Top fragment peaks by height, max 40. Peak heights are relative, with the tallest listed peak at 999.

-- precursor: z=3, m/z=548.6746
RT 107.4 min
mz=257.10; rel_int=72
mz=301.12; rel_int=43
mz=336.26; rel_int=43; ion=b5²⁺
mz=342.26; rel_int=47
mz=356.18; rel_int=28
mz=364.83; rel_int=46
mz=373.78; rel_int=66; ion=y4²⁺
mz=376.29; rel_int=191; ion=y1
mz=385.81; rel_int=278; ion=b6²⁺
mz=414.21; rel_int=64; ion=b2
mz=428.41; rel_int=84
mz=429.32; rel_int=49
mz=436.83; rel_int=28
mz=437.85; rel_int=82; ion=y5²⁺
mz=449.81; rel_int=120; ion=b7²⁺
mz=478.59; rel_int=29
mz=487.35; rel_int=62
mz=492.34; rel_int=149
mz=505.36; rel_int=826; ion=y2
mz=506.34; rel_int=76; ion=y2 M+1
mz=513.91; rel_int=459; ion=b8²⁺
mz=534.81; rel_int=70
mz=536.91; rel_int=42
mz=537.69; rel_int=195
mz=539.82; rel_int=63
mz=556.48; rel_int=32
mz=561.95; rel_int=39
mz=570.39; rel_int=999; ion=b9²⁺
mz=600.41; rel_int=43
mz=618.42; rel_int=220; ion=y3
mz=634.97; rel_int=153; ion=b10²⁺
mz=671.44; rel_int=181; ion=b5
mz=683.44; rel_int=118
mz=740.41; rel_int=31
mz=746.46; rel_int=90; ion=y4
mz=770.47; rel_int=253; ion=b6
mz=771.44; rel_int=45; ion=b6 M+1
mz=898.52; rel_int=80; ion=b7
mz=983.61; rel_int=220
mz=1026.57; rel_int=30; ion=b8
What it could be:
1. [TMT6plex]-IASVAVQQIEK[TMT6plex] (near certain)
Mass error: -0.2 ppm; Matched intensity: 74%; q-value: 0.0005; Species: Homo sapiens

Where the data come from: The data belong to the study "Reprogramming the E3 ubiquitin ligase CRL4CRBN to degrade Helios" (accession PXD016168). The specimen is from Homo sapiens. Recorded for this sample: run type: fraction series; strain: Jurkat; material: cells; health: T-cell acute lymphoblastic leukemia cell line; time: 4 hours; tmt channels: vehicle (DMSO) x3, ALV1 1 µM, ALV2 1 µM; fraction: 2. The protease used was trypsin. Which instrument and fragmentation? Orbitrap Fusion Lumos and CID. Fragment m/z values are accurate only to about 0.5.